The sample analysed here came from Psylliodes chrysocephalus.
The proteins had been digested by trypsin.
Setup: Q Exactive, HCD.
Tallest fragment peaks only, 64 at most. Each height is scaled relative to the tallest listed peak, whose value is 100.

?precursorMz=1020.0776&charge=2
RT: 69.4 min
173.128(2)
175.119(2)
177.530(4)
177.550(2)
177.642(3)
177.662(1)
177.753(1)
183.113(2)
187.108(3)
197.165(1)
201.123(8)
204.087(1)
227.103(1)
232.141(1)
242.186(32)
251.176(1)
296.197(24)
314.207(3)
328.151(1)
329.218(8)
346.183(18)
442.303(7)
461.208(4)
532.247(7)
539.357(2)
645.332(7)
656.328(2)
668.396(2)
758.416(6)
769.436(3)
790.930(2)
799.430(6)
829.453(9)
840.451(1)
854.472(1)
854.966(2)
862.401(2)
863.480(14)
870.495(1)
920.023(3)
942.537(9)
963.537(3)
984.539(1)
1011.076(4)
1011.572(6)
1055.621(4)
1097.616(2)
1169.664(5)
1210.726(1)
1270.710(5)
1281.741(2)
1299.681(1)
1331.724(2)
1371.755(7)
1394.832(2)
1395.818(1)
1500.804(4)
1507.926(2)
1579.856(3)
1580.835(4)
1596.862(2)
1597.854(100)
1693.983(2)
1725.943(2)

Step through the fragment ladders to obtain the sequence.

The precursor sits at m/z 1020.0776 with charge 2+, so the neutral mass is 2038.141 Da.

y ions read from the C-terminal end; the starting point is water plus a proton (19.018):
y1 175.119: +156.101 = R
y2 232.141: +57.022 = G
y3 346.183: +114.042 = N
y4 461.208: +115.025 = D
y5 532.247: +71.039 = A
y6 645.332: +113.085 = L/I
y7 758.416: +113.084 = L/I
y8 829.453: +71.037 = A
y9 942.537: +113.084 = L/I
y10 1055.621: +113.084 = L/I
y11 1169.664: +114.043 = N
y12 1270.710: +101.046 = T
y13 1371.755: +101.045 = T
y14 1500.804: +129.049 = E
y15 1597.854: +97.050 = P
y16 1725.943: +128.089 = K
MH+ minus the last y ion: 313.20 = unidentified residues

b series read N-terminus first; origin at a proton (1.007):
b2 201.123: +200.116 = tentatively L/I + S, or T + V, order unknown
b3 314.207: +113.084 = L/I
b4 442.303: +128.096 = K
b5 539.357: +97.054 = P
b6 668.396: +129.039 = E
b8 870.495: +202.099 = a gap consistent with T + T
b9 984.539: +114.044 = N
b10 1097.616: +113.077 = L/I
b12 1281.741: +184.125 = tentatively A + L/I, order unknown
b13 1394.832: +113.091 = L/I
b? 1693.983: +299.151 = tentatively L/I + W, order unknown
Beyond the last b ion, up to the whole peptide (MH+, less water): 327.15 = unidentified residues

Partial sequence: (200.116 Da)LKPETTNLLALLADNGR. L = Leu or Ile.

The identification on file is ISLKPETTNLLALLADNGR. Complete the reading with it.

200.116: IS, 200.116 by calculation
The peptide's calculated mass is 2038.142 Da.

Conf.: confident
What each peak is: y1 at 175.119; y2 at 232.141; y3 at 346.183; y4 at 461.208; y5 at 532.247; y6 at 645.332; y7 at 758.416; y8 at 829.453; y9 at 942.537; y10 at 1055.621; y11 at 1169.664; y12 at 1270.710; y13 at 1371.755; y14 at 1500.804; y15 at 1597.854; y15(2+) at 799.430; y16 at 1725.943; y16(2+) at 863.480; y17(2+) at 920.023; y18(2+) at 963.537; b2 at 201.123; b3 at 314.207; b4 at 442.303; b5 at 539.357; b6 at 668.396; b8 at 870.495; b9 at 984.539; b10 at 1097.616; b12 at 1281.741; b13 at 1394.832; b16 at 1693.983; y15-H2O at 1579.856; y15-NH3 at 1580.835; y16-H2O(2+) at 854.472; y16-NH3(2+) at 854.966; b2-H2O at 183.113; b3-H2O at 296.197; a2 at 173.128; parent-H2O(2+) at 1011.076; parent-NH3(2+) at 1011.572; internal PE at 227.103; internal LK at 242.186; internal PET at 328.151; internal SLK at 329.218; internal PETTNL at 656.328